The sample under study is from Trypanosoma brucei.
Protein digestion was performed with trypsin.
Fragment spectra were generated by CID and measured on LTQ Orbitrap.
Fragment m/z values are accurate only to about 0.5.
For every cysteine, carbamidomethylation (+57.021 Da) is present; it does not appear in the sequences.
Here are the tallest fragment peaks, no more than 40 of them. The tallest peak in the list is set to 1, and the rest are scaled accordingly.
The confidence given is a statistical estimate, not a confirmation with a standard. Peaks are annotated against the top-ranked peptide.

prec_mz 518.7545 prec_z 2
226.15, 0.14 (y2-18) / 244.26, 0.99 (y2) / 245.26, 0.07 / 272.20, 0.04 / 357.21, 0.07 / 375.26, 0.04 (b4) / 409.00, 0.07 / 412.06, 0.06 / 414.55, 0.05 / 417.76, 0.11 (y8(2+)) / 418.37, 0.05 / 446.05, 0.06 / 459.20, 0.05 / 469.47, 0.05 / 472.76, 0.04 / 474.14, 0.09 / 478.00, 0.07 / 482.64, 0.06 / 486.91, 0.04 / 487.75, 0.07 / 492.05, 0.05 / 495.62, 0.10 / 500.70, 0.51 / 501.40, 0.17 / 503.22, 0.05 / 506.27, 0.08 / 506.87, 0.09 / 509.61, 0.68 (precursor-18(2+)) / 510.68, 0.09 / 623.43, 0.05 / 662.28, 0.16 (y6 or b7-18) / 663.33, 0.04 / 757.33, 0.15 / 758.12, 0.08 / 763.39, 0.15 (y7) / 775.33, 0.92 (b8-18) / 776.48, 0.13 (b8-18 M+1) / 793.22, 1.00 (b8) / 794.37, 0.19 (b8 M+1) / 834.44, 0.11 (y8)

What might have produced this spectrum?
DSATM[Oxidation]TGIPK
Estimated probability: 99%

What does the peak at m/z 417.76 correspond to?
mz=417.76; ion=y8(2+); description=the last 8 residues (ATMTGIPK), charge 2+

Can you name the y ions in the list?
y2, y7 and y8.